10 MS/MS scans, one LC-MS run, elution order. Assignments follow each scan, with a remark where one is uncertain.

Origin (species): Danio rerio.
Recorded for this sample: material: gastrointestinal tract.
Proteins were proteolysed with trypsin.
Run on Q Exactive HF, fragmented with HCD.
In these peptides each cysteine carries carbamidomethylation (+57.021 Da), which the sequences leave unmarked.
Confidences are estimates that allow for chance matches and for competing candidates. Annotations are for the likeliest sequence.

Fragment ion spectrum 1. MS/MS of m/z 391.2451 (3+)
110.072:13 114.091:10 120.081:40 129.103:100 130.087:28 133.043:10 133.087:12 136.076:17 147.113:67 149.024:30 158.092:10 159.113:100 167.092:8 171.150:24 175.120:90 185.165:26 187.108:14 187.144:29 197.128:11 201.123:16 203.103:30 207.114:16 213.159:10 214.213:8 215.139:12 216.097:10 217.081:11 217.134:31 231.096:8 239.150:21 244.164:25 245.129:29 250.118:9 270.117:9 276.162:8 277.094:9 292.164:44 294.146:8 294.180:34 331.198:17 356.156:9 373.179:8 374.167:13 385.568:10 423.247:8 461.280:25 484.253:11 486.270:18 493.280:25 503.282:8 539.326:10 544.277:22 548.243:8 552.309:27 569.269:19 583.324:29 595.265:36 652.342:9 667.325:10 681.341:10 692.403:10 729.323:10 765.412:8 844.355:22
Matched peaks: 129.103 [y1-H2O]; 147.113 [y1]; 292.164 [b5-NH3++]; 583.324 [b5-NH3]; 130.087 [y1-NH3]; 461.280 [b8-NH3++]; 331.198 [y3]; 385.568 [precursor-NH3+++]; 133.043 [imm C(cam)]; 423.247 [y7++]
Candidate: KVVCILKPSK 55% or none of these 45%

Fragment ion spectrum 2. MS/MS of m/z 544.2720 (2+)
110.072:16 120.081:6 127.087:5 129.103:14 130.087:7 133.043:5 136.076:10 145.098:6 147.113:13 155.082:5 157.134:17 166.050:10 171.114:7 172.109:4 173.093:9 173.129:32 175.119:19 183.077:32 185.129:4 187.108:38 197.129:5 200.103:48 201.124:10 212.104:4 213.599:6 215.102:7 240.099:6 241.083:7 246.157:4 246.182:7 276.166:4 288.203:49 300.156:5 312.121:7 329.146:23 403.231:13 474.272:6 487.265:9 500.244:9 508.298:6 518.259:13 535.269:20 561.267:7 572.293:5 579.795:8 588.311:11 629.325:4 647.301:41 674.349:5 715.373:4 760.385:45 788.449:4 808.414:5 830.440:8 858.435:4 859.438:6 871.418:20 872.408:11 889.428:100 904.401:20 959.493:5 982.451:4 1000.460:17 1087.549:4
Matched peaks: 535.269 [precursor-H2O++]; 175.119 [y1]; 403.231 [y3]; 588.311 [y5]; 830.440 [y7]; 241.083 [b2-NH3]; 474.272 [y4]; 240.099 [b2-H2O]; 959.493 [y8]
Candidate: QEELNALDR 90%
PTMs: none
Formula: C44H74N14O18
Source protein: Triokinase/FMN cyclase (tkfc, Q08CB4)
Position in protein: 389-397
Species: Danio rerio
Order not fixed by the main ion series: E3-L4, L7-D8
Probable co-eluting peptide: AQEIEDDLR (2+, m/z 544.76): 200.103 [b2]; 288.203 [y2]; 329.146 [b3]; 518.259 [y4]; 647.301 [y5]; 760.385 [y6]; 889.428 [y7]

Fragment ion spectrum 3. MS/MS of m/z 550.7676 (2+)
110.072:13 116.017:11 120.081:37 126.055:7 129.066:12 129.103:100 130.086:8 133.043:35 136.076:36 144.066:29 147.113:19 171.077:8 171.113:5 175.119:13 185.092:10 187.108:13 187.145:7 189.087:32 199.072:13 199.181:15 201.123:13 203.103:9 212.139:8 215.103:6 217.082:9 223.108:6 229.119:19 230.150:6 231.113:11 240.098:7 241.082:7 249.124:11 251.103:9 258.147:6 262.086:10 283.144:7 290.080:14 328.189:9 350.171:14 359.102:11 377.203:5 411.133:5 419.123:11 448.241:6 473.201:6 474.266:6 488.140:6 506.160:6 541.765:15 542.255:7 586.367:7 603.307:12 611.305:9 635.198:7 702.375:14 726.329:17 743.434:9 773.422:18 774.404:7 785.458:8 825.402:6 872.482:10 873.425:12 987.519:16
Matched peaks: 129.103 [y1-H2O]; 120.081 [imm F]; 136.076 [imm Y]; 147.113 [y1]; 726.329 [y6]; 541.765 [precursor-H2O++]; 611.305 [y5]; 130.086 [y1-NH3]; 542.255 [precursor-NH3++]; 825.402 [y7]; 448.241 [y4]; 258.147 [y2-H2O]; 473.201 [b4-NH3]; 377.203 [y3]
Candidate: QFVDYATEK 99%
PTMs: none
Formula: C50H73N11O17
Source protein: Mitofusin-1b isoform X1 (mfn1b, A0AC58GPJ5)
Position in protein: 652-660
Species: Danio rerio
Order not fixed by the main ion series: Q1-F2, T7-E8

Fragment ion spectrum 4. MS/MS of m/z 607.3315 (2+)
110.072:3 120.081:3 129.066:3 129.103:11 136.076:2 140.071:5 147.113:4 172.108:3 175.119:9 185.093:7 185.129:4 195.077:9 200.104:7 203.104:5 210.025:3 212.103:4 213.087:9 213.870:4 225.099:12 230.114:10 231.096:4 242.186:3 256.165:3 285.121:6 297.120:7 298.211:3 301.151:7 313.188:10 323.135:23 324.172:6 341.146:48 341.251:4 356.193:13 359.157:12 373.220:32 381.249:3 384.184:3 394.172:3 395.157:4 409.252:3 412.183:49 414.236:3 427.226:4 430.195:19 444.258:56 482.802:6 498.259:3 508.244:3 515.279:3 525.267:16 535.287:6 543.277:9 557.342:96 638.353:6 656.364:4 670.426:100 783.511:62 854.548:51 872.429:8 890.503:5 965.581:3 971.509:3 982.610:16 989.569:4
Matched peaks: 225.099 [b2]; 129.103 [y1-H2O]; 535.287 [y5]; 890.503 [y8]; 989.569 [y9]; 147.113 [y1]; 110.072 [imm H]; 136.076 [imm Y]
Candidate: SHVLELPYAGK 90%
PTMs: none
Formula: C56H88N14O16
Source protein: Leukocyte elastase inhibitor (serpinb1l1, F1R9A9)
Position in protein: 219-229
Species: Danio rerio
Order not fixed by the main ion series: S1-H2, L4-L6, P7-G10
Probable co-eluting peptide: ETQALILAPTR (2+, m/z 606.85): 175.119 [y1]; 231.096 [b2]; 359.157 [b3]; 373.220 [y3]; 430.195 [b4]; 444.258 [y4]; 543.277 [b5]; 557.342 [y5]; 656.364 [b6]; 670.426 [y6]; 783.511 [y7]; 854.548 [y8]; 982.610 [y9]

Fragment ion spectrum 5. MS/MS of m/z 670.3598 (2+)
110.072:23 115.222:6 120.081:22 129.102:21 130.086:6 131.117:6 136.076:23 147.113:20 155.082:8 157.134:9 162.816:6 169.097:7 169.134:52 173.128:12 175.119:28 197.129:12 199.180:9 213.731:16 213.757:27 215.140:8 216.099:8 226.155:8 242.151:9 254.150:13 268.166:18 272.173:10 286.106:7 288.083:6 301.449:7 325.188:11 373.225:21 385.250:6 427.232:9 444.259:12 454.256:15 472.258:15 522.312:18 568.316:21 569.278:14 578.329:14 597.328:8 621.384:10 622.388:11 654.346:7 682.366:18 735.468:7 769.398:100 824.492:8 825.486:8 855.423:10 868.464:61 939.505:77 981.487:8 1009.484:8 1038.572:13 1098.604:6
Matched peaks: 769.398 [y7]; 939.505 [y9]; 868.464 [y8]; 169.134 [int(PV-CO)]; 175.119 [y1]; 110.072 [imm H]; 120.081 [imm F]; 568.316 [y11++]; 682.366 [y6]; 268.166 [int(PVA)]; 454.256 [y4]; 472.258 [b5]; 569.278 [y5]; 254.150 [int(GPV)]; 1038.572 [y10]; 444.259 [a5]; 197.129 [int(PV)]; 325.188 [int(GPVA)]; 155.082 [int(GP)]
Candidate: FGPVAVSIDAAHR 99%
PTMs: none
Formula: C60H94N18O17
Source protein: Uncharacterized protein LOC550326 precursor (wu:fi12h07, F1R9W6)
Position in protein: 457-469
Species: Danio rerio
Order not fixed by the main ion series: F1-G2, A10-H12

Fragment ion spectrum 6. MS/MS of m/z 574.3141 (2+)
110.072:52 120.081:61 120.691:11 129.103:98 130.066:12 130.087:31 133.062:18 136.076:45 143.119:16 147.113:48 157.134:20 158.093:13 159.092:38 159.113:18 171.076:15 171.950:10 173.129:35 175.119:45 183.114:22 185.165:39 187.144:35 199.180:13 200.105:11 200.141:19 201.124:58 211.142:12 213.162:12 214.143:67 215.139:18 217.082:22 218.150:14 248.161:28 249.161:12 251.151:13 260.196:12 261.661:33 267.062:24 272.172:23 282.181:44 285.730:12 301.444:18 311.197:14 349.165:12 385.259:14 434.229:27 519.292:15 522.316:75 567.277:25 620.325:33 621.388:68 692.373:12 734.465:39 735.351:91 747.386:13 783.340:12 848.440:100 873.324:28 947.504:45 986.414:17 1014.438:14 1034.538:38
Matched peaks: 848.440 [y8]; 129.103 [y1-H2O]; 735.351 [y7]; 201.124 [b2]; 147.113 [y1]; 947.504 [y9]; 282.181 [b3-H2O]; 1034.538 [y10]; 173.129 [a2]; 620.325 [y6]; 130.087 [y1-NH3]; 434.229 [y4]; 183.114 [b2-H2O]; 200.141 [y2-H2O]; 218.150 [y2]
Candidate: LSVLDSVSEAK 99%
PTMs: none
Formula: C49H86N12O19
Source protein: Stalled ribosome sensor GCN1 (gcn1, A0AC58G8S1)
Position in protein: 501-511
Species: Danio rerio
Order not fixed by the main ion series: S6-V7, S8-E9

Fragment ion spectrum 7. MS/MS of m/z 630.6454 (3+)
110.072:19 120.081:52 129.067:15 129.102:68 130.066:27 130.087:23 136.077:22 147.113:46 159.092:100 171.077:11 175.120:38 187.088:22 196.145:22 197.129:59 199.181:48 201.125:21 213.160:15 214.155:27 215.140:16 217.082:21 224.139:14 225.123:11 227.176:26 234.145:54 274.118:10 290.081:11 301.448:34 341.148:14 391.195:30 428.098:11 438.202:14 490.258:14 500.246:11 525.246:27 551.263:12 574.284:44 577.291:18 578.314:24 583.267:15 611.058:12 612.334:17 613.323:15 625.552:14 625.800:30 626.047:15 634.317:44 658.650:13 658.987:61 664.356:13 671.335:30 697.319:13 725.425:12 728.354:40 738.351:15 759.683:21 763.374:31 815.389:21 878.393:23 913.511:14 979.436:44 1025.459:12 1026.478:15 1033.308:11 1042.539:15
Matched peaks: 159.092 [imm W]; 199.181 [a2]; 979.436 [y9]; 634.317 [y6]; 175.120 [y1]; 391.195 [y3]; 227.176 [b2]; 878.393 [y8]; 577.291 [y5]; 612.334 [b5]; 583.267 [y10++]; 490.258 [y4]; 725.425 [b6]
Candidate: LIEQQLWTDEGSVSER 99%
PTMs: none
Formula: C81H128N22O30
Source protein: Aminopeptidase (erap1b, A0A8M1PE71)
Position in protein: 727-742
Species: Danio rerio
Order not fixed by the main ion series: E3-Q5, D9-E10, S14-E15

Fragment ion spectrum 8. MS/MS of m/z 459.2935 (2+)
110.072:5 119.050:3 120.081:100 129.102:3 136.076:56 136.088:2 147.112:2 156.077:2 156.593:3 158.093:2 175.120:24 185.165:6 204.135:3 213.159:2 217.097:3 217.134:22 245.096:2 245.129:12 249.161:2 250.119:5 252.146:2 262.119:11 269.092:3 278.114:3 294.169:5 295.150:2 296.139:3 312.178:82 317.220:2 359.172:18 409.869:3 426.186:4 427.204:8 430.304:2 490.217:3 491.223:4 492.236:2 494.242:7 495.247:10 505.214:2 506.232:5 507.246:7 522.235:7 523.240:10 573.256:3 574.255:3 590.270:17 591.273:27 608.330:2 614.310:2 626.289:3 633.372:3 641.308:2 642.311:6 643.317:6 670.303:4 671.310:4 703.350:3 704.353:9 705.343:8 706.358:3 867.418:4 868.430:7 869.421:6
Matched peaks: 120.081 [imm F]; 185.165 [a2]; 129.102 [y1-H2O]; 204.135 [y2]; 317.220 [y3]; 430.304 [y4]; 147.112 [y1]; 213.159 [b2]
Candidate: VLQFLLGK 98%
PTMs: none
Formula: C45H76N10O10
Source protein: Endoplasmic reticulum transmembrane helix translocase (atp13a1, F1R1X4)
Position in protein: 1172-1179
Species: Danio rerio
Order not fixed by the main ion series: V1-L2, Q3-F4

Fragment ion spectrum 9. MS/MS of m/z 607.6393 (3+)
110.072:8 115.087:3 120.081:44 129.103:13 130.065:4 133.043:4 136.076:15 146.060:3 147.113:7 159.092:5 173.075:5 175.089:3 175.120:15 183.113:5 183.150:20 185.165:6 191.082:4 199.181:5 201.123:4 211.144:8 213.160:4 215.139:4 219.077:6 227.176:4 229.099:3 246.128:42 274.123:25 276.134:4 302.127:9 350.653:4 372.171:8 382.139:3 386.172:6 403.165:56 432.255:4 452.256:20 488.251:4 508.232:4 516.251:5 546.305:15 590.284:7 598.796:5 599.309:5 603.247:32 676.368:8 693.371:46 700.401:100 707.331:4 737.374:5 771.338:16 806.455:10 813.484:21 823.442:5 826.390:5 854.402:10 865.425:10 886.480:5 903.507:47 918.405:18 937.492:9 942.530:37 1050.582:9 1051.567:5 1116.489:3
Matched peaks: 903.507 [y8]; 693.371 [y6]; 120.081 [imm F]; 603.247 [b5]; 452.256 [y8++]; 918.405 [b8]; 771.338 [b7]; 546.305 [y5]; 175.120 [y1]; 806.455 [y7]; 854.402 [b8-CH4SO]; 1050.582 [y9]; 302.127 [b5++]; 386.172 [b7++]; 886.480 [y8-NH3]; 432.255 [y4]; 508.232 [b9++]; 350.653 [b6++]
Candidate: KPDDM[Oxidation]PAFPIFNSLGR 99%
PTMs: oxidation on M5
Formula: C82H125N21O24S
Source protein: Choline transporter-like protein 2 (slc44a2, A0A8M2BD93)
Position in protein: 483-498
Species: Danio rerio
Order not fixed by the main ion series: K1-M5, S13-G15

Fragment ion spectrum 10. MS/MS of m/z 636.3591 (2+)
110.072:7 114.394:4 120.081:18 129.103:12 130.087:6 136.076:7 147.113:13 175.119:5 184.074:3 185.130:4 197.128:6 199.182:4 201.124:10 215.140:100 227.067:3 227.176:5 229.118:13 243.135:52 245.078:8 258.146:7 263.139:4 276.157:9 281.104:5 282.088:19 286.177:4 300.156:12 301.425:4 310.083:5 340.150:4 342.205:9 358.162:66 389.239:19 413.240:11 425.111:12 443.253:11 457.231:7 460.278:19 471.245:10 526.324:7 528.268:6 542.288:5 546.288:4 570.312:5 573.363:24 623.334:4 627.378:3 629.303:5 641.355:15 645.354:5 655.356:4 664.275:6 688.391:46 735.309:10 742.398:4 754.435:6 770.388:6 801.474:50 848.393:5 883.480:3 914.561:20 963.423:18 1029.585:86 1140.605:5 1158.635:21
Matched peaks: 215.140 [a2]; 1029.585 [y9]; 358.162 [b3]; 243.135 [b2]; 801.474 [y7]; 688.391 [y6]; 573.363 [y5]; 1158.635 [y10]; 914.561 [y8]; 460.278 [y4]; 389.239 [y3]; 147.113 [y1]; 229.118 [int(DL)]; 300.156 [int(DLA)]; 129.103 [y1-H2O]; 443.253 [y4-NH3]; 413.240 [int(LDLA)]; 201.124 [int(DL-CO)]; 471.245 [b4]; 342.205 [int(DLL)]; 276.157 [y2]; 245.078 [int(ED)]; 258.146 [y2-H2O]; 457.231 [int(DLLD)]; 130.087 [y1-NH3]; 227.176 [int(LL)]; 185.130 [int(LA)]; 340.150 [b3-H2O]; 199.182 [int(LL-CO)]; 883.480 [b8]; 227.067 [int(ED-H2O)]
Candidate: LEDLLDLALEK 99%
PTMs: none
Formula: C57H98N12O20
Source protein: Alpha-amylase (amy2al2, Q6DHR7)
Position in protein: 177-187
Species: Danio rerio
Order not fixed by the main ion series: none